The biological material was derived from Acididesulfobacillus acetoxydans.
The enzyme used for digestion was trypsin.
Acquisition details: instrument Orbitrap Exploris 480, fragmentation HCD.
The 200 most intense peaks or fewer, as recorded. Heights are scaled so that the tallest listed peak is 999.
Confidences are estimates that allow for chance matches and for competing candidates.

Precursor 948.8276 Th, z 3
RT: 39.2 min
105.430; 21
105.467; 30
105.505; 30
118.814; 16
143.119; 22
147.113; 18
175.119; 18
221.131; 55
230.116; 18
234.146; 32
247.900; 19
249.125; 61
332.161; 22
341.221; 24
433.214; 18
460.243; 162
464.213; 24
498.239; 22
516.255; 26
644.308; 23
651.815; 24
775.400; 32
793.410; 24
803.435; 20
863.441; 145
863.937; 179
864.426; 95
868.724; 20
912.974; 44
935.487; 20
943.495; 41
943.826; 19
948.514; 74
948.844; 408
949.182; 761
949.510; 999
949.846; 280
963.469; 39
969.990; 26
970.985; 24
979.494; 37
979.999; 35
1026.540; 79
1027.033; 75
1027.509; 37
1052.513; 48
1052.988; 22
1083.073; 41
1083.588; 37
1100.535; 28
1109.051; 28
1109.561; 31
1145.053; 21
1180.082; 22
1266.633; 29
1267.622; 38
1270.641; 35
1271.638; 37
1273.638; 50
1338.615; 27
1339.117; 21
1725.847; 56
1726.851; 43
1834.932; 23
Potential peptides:
* TFTTTQILNVPNLMGLHSLSTDPESK (prob. 90%)
Precursor error: +8.2 ppm
Cleavages seen: 12 of 25
Protein: Cytochrome-c oxidase (DEACI_0711, A0A8S0WEF1)
Protein positions: 147-172
Protein's organism: Acididesulfobacillus acetoxydans
Precursor neutral mass: 2843.461 Da
Labelled peaks: 863.937 -> y16^2 M+1 | 460.243 -> y4 | 863.441 -> y16^2 | 1026.540 -> y19^2 | 1027.033 -> y19^2 M+1 | 249.125 -> b2 | 1725.847 -> y16 | 221.131 -> a2 | 912.974 -> y17^2 | 1726.851 -> y16 M+1 | 1083.073 -> y20^2 | 963.469 -> y9 | 1271.638 -> y12 M+1 | 1270.641 -> y12 | 775.400 -> b7-18 | 234.146 -> y2 | 1100.535 -> y10 | 969.990 -> y18^2 | 793.410 -> b7 | 341.221 -> ILN internal | 332.161 -> b3-18 | 230.116 -> TQ internal | 433.214 -> b4-18 | 147.113 -> y1